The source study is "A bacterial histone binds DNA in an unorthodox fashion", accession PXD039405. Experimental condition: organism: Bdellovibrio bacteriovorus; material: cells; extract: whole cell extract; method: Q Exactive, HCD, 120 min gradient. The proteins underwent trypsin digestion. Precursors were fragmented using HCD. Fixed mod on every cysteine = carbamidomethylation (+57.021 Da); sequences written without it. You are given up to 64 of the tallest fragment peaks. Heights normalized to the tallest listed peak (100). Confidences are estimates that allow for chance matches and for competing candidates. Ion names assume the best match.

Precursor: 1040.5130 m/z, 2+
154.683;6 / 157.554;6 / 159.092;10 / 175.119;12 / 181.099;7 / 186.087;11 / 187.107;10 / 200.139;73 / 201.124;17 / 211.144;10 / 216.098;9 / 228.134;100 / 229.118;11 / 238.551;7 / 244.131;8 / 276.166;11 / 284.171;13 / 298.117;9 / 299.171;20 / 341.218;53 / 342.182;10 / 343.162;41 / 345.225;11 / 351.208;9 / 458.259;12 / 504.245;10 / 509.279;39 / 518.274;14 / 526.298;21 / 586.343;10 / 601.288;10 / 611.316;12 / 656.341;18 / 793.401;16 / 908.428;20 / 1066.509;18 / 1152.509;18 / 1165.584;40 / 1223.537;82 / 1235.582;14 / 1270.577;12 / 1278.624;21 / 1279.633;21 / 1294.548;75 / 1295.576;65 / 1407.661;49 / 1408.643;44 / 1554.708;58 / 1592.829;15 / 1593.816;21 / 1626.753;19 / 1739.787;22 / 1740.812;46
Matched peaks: y2 +HK at 284.171 | y4 +FS at 518.274 | y6 +QF at 793.401 | y7 +D at 908.428 | y9 +ED at 1152.509 | y10 +A at 1223.537 | y11 +A at 1294.548 | y12 +L at 1407.661 | y13 +F at 1554.708 | y15 +NA at 1739.787 | b2 +NL at 228.134 | b3 +I at 341.218 | b5 +NA at 526.298 | b5-NH3 at 509.279 | b6-NH3 at 656.341 | b12-NH3 at 1270.577 | a2 at 200.139 | int(NA) at 186.087 | int(INA) at 299.171
Call: NLINAFLAAEDDQFFSHK (secure)
Chemical formula: C95H138N24O29
Calculated monoisotopic mass: 2079.0062 Da
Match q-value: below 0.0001